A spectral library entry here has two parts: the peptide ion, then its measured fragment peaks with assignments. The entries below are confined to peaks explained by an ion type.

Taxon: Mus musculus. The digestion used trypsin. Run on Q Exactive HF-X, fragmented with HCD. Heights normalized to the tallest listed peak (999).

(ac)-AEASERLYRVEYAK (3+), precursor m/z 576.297
129.102	948	y1-H2O
130.086	543	y1-NH3
136.076	272	Y immonium
147.113	558	y1
218.149	131	y2
243.098	218	b2
314.134	66	b3
381.213	50	y3
495.598	139	y12+++
538.610	165	y13+++
559.780	49	b9++
570.292	96	precursor-H2O+++
599.345	55	y9++
673.839	771	b11++
698.857	130	y11-NH3++
707.382	270	y11++
733.885	105	y12-H2O++
734.378	402	y12-NH3++
742.893	532	y12++
743.394	621	y12++ isotope
755.369	708	b12++
790.888	999	b13++
798.414	201	y13-H2O++
798.903	205	y13-NH3++
799.404	393	y13-NH3++ isotope
807.418	589	y13++
911.463	59	y7-NH3
Confidence: very high

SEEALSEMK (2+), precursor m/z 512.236
84.045	94	E-H2O immonium
84.081	405	K-NH3 immonium
86.097	999	L/I immonium
102.055	101	E immonium
129.102	853	y1-H2O
130.086	242	y1-NH3
147.113	394	y1
189.087	601	a2
199.071	60	b2-H2O
217.082	451	b2
278.153	159	y2
346.126	69	b3
389.187	38	y3-H2O
399.150	31	b4-H2O
407.196	75	y3
494.232	193	y4
607.309	112	y5
678.345	118	y6
789.376	37	y7-H2O
807.387	149	y7
Confidence: very high

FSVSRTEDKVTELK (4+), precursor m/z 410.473
120.081	999	F immonium
129.102	423	y1-H2O
130.086	160	y1-NH3
147.113	205	y1
207.112	96	a2
235.106	27	b2
242.186	26	y2-H2O
260.196	199	y2
312.155	23	VTE-H2O internal
330.166	32	VTE internal
416.741	29	y7++
435.904	27	y11+++
444.253	32	VSRT internal
468.930	42	y12+++
474.232	22	SRTE internal
490.286	137	y4
497.934	84	y13+++
589.354	83	y5
644.347	22	y11-H2O++
644.849	29	y11-H2O++ isotope
653.353	183	y11++
Confidence: very high